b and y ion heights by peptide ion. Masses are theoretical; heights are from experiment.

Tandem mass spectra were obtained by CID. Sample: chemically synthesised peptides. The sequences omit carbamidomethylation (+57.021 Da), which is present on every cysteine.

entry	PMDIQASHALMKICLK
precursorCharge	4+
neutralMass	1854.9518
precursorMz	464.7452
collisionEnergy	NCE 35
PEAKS
{636.352, 100} y11(2+)
{600.833, 61} y10(2+)
{557.317, 56} y9(2+)
{453.269, 56} y7(2+)
{586.974, 52} y15(3+)
{504.951, 42} y13(3+)
{344.127, 41} b3
{543.293, 39} y14(3+)
{532.763, 38} b10(2+)
{532.928, 38} b14(3+)
{533.312, 37} y4
{700.381, 37} y12(2+)
{420.228, 30} y3
{457.212, 26} b4
{400.891, 25} y10(3+)
{229.101, 24} b2
{488.788, 23} y8(2+)
{371.881, 22} y9(3+)
{570.623, 22} b15(3+)
{424.570, 21} y11(3+)
{585.270, 20} b5
{756.923, 15} y13(2+)
{598.284, 15} b11(2+)
{476.221, 14} b9(2+)
{661.407, 14} y5
{814.437, 13} y14(2+)
{662.331, 11} b12(2+)
{396.727, 11} y6(2+)
{267.159, 10} y4(2+)
{147.113, 10} y1
{326.194, 9} y8(3+)
{479.584, 8} b13(3+)
{656.307, 8} b6
{260.197, 7} y2
{743.339, 6} b7
{798.888, 5} b14(2+)
{792.447, 4} y6
{302.515, 3} y7(3+)
{1064.519, 3} b10
{221.140, 3} y5(3+)
{951.435, 2} b9
{976.568, 2} y8
{905.531, 2} y7
{1195.560, 1} b11
{467.256, 1} y12(3+)
{264.821, 1} y6(3+)
{1113.627, 1} y9
{880.398, 1} b8
{855.430, 1} b15(2+)
{130.602, 1} y2(2+)

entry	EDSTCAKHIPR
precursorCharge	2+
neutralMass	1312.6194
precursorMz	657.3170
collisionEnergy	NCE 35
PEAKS
{535.282, 100} y9(2+)
{272.172, 85} y2
{522.315, 56} y4
{1042.462, 25} b9
{592.796, 25} y10(2+)
{593.187, 25} b5
{385.256, 22} y3
{650.410, 20} y5
{721.447, 12} y6
{491.766, 9} y8(2+)
{881.477, 8} y7
{792.319, 5} b7
{441.242, 5} y7(2+)
{664.224, 3} b6
{1069.557, 2} y9
{982.525, 2} y8
{570.261, 2} b10(2+)
{521.735, 2} b9(2+)
{1139.515, 1} b10
{361.227, 1} y6(2+)
{433.157, 1} b4
{465.193, 1} b8(2+)
{929.378, 1} b8
{332.109, 1} b3
{325.708, 1} y5(2+)
{1184.584, 1} y10
{245.077, 1} b2

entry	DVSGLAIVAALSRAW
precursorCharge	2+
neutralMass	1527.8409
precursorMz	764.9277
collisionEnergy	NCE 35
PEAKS
{662.883, 100} b14(2+)
{1253.721, 37} b13
{1324.758, 30} b14
{627.364, 30} b13(2+)
{1097.620, 17} b12
{432.235, 15} y3
{1010.588, 14} b11
{276.134, 11} y2
{519.267, 8} y4
{826.467, 8} b9
{703.389, 6} y6
{755.430, 5} b8
{632.352, 5} y5
{897.504, 5} b10
{656.361, 2} b7
{774.426, 2} y7
{614.364, 2} y12(2+)
{543.277, 2} b6
{873.494, 1} y8
{1057.615, 1} y10
{359.156, 1} b4
{1227.721, 1} y12
{302.135, 1} b3
{529.311, 1} y10(2+)
{986.578, 1} y9
{1170.699, 1} y11
{437.251, 1} y8(2+)
{472.240, 1} b5

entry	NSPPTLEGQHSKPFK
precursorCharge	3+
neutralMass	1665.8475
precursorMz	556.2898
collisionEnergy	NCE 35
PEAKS
{733.394, 100} y13(2+)
{684.867, 14} y12(2+)
{202.082, 5} b2
{529.275, 4} y9(2+)
{464.754, 4} y8(2+)
{760.878, 3} b14(2+)
{776.910, 2} y14(2+)
{636.341, 2} y11(2+)
{531.254, 2} b10(2+)
{391.234, 1} y3
{606.361, 1} y5
{299.135, 1} b3
{585.817, 1} y10(2+)
{497.235, 1} b5
{372.214, 1} y6(2+)
{739.362, 1} b7
{687.344, 1} b13(2+)
{743.420, 1} y6
{928.500, 1} y8
{436.243, 1} y7(2+)
{294.181, 1} y2
{796.384, 1} b8
{574.770, 1} b11(2+)
{396.188, 1} b4
{260.168, 1} y4(2+)
{610.320, 1} b6
{303.684, 1} y5(2+)
{196.121, 1} y3(2+)
{924.442, 1} b9
{638.818, 1} b12(2+)
{871.478, 1} y7
{1057.542, 1} y9
{1148.533, 1} b11

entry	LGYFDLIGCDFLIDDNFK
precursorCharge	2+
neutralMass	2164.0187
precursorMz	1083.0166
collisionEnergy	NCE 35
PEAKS
{1343.594, 100} y11
{1456.678, 24} y12
{638.278, 18} y5
{822.440, 16} b7
{1527.755, 14} b13
{1039.492, 14} b9
{1286.572, 13} y10
{751.362, 13} y6
{1026.475, 12} y17(2+)
{709.356, 11} b6
{864.446, 11} y7
{1126.542, 10} y9
{1011.515, 10} y8
{1414.671, 9} b12
{1569.762, 7} y13
{596.271, 7} b5
{1684.789, 6} y14
{523.251, 5} y4
{672.300, 5} y11(2+)
{1301.587, 5} b11
{1154.519, 4} b10
{879.461, 4} b8
{1642.782, 4} b14
{916.432, 3} y15(2+)
{1757.809, 3} b15
{728.842, 2} y12(2+)
{408.224, 2} y3
{481.245, 2} b4
{1871.852, 1} b16
{1831.857, 1} y15
{643.790, 1} y10(2+)
{785.385, 1} y13(2+)
{334.176, 1} b3

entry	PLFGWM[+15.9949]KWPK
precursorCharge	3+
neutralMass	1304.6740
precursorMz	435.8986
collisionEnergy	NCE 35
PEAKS
{548.276, 100} y8(2+)
{604.818, 35} y9(2+)
{211.144, 10} b2
{474.742, 7} y7(2+)
{430.245, 6} y3
{558.340, 6} y4
{244.166, 5} y2
{531.765, 2} b8(2+)
{601.313, 2} b5
{353.191, 2} y5(2+)
{580.292, 2} b9(2+)
{705.375, 2} y5
{358.213, 2} b3
{446.231, 2} y6(2+)
{147.113, 1} y1
{748.349, 1} b6
{876.444, 1} b7
{948.476, 1} y7
{1062.523, 1} b8
{279.674, 1} y4(2+)
{891.455, 1} y6
{215.626, 1} y3(2+)

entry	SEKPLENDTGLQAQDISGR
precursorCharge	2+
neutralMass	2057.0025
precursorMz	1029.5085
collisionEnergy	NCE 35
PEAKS
{1713.840, 100} y16
{1145.591, 79} y11
{921.471, 71} y17(2+)
{857.424, 65} y16(2+)
{913.426, 54} b8
{1374.661, 46} y13
{746.379, 38} y7
{1626.761, 31} b15
{1044.543, 31} y10
{874.438, 26} y8
{1260.618, 26} y12
{432.257, 24} y4
{1503.703, 21} y14
{1312.638, 15} b12
{987.522, 15} y9
{1739.845, 14} b16
{675.342, 14} y6
{1184.579, 14} b11
{684.356, 11} b6
{547.283, 10} y5
{1383.675, 10} b13
{798.399, 10} b7
{1511.734, 9} b14
{1616.787, 8} y15
{1014.474, 7} b9
{319.172, 6} y3
{1826.877, 5} b17
{555.314, 4} b5
{913.942, 4} b17(2+)
{1071.495, 3} b10
{1883.898, 3} b18
{442.230, 2} b4
{630.813, 2} y12(2+)
{752.355, 1} y14(2+)
{808.897, 1} y15(2+)
{345.177, 1} b3
{756.370, 1} b14(2+)
{692.341, 1} b13(2+)
{573.299, 1} y11(2+)
{494.265, 1} y9(2+)
{870.426, 1} b16(2+)
{536.251, 1} b10(2+)
{522.775, 1} y10(2+)